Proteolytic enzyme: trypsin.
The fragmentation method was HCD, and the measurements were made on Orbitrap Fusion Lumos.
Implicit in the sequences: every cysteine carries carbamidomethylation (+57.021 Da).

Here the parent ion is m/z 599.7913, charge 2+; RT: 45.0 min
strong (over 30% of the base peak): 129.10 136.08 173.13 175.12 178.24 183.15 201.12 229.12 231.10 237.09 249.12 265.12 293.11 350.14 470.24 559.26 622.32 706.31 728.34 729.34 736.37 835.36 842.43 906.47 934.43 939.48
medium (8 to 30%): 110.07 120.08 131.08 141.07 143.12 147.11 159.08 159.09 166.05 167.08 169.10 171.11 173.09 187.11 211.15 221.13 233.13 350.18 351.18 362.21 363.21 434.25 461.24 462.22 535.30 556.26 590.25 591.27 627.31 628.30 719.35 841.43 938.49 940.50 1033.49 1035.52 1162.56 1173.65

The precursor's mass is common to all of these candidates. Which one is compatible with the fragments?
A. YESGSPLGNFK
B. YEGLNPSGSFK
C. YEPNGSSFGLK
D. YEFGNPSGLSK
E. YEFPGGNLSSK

Answer: B

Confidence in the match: 99%
Ion assignments: 120.08 imm(F), 129.10 y1-H2O+, 136.08 imm(Y), 147.11 y1+, 265.12 a2+, 293.11 b2+, 350.14 b3+, 363.21 y3-H2O+, 559.26 b5-H2O+, 622.32 y6+, 719.35 y7-NH3+, 736.37 y7+, 906.47 y9+, 1035.52 y10+